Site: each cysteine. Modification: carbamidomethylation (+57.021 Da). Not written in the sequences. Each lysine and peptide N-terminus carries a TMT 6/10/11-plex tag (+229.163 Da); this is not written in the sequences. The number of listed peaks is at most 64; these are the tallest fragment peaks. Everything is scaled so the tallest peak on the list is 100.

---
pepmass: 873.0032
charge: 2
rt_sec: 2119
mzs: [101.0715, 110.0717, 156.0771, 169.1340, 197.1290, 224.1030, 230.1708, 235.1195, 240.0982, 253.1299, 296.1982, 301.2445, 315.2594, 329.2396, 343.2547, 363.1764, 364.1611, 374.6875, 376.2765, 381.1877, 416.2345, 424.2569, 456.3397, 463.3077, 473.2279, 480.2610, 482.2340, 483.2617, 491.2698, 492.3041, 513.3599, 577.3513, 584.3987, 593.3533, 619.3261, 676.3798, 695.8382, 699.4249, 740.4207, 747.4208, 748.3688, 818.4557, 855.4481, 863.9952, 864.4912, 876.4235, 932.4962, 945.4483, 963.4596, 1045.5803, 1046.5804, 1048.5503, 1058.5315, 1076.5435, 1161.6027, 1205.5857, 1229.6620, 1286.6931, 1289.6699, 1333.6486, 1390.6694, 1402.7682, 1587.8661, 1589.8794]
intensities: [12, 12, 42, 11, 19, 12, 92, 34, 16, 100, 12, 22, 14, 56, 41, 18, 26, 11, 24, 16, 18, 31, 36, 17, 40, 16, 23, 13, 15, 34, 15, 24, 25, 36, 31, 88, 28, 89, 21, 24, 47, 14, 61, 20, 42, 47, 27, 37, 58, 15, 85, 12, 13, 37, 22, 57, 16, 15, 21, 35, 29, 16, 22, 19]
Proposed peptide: LLGAN(deam)GNANINSK (secure, 99%)
Formula: C69[13C]8H131N19[15N]2O24 | Theoretical neutral mass: 1743.9885 Da | Matched intensity: 29% | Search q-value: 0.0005 | Precursor neutral mass: 1743.992 Da
Marked peaks: {"230.1708": "tag ion", "315.2594": "a1", "343.2547": "b1", "376.2765": "y1", "456.3397": "b2", "463.3077": "y2", "513.3599": "b3", "577.3513": "y3", "584.3987": "b4", "699.4249": "b5", "863.9952": "parent-H2O(2+)", "864.4912": "parent-NH3(2+)", "1046.5804": "y8", "1161.6027": "y9", "1289.6699": "y11"}

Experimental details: The sample was prepared from Rattus norvegicus. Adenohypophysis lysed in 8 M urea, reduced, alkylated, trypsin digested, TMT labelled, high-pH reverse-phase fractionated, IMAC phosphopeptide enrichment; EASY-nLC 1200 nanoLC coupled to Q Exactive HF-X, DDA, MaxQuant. Recorded for this sample: material: adenohypophysis; multiplexed conditions: negative control and GnRH (gonadorelin) treated. Protein cleavage by trypsin. For these spectra the fragmentation method was HCD.